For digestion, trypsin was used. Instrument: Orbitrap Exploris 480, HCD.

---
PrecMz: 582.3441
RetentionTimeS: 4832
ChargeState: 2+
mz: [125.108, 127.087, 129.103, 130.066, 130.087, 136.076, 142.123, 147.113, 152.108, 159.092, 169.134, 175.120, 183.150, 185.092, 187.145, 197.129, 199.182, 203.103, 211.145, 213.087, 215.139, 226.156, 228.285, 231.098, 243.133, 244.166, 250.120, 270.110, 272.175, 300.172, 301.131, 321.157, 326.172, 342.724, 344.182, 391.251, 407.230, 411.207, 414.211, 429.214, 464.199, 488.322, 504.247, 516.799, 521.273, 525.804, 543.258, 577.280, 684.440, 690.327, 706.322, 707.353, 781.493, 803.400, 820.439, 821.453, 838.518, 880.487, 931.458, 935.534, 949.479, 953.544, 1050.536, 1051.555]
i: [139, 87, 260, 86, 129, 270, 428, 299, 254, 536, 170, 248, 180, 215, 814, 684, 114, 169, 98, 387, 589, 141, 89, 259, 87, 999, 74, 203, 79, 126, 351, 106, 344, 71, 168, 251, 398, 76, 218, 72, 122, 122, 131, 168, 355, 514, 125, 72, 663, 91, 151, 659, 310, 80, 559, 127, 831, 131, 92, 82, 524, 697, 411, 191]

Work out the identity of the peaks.
mz,ion
175.120,y1 +R
488.322,y4 +TVL
684.440,y6 +PV
342.724,y6++
781.493,y7 +P
391.251,y7++
838.518,y8 +G
953.544,y9 +D
525.804,y10++ +P
211.145,b2 +LP
326.172,b3 +D
935.534,y9-H2O
516.799,y10-H2O++
183.150,a2
270.110,internal-PDG

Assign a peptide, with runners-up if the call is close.
LPDGPPVTVLR
Match confidence: 0.99
Likely also present: LTELWNYPK (2+, m/z 582.31): y1 147.113, b2 215.139, y2 244.166, b3 344.182, y3 407.230, y4 521.273, y5 707.353, y6 820.439, y7 949.479, y8 1050.536